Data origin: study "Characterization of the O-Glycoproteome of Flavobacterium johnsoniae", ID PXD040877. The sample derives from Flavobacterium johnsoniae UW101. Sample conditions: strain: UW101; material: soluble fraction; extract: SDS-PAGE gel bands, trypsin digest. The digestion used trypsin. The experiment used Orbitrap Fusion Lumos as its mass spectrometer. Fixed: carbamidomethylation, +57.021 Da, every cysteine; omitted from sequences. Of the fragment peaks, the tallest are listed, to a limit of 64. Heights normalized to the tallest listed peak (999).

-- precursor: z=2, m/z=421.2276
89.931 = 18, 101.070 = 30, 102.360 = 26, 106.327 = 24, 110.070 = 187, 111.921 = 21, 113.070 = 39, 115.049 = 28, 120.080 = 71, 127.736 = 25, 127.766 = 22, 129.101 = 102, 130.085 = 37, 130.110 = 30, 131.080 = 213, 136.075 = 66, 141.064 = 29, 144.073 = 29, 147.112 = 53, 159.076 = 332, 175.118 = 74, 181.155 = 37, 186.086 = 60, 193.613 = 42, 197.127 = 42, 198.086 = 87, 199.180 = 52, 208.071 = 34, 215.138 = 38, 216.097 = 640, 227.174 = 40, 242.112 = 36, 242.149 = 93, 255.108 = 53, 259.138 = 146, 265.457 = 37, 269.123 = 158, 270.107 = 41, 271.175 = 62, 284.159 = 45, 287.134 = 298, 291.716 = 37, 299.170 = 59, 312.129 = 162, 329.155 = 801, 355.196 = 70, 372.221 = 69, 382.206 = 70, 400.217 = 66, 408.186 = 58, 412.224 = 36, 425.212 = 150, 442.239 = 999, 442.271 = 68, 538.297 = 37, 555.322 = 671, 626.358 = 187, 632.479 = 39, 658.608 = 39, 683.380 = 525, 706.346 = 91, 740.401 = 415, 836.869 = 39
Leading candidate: TGGALLGD[-18.0106]R
Confidence in the match: 90%
Formula: C35H60N12O12
Bond coverage: 7 of 8
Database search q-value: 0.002
Organism: Flavobacterium johnsoniae
Neutral mass: 840.441 Da
Marked peaks: 115.049 is internal GG; 131.080 is a_2; 141.064 is b_2-H2O; 159.076 is b_2; 175.118 is y_1; 186.086 is internal GGA; 198.086 is b_3-H2O; 199.180 is internal LL-CO; 216.097 is b_3; 227.174 is internal LL; 242.149 is internal GAL; 255.108 is y_2-NH3; 259.138 is a_4; 269.123 is b_4-H2O; 287.134 is b_4; 299.170 is internal GGAL; 312.129 is y_3-NH3; 329.155 is y_3; 372.221 is a_5; 382.206 is b_5-H2O; 400.217 is b_5; 412.224 is prec-H2O++; 425.212 is y_4-NH3; 442.239 is y_4; 538.297 is y_5-NH3; 555.322 is y_5; 626.358 is y_6; 683.380 is y_7; 740.401 is y_8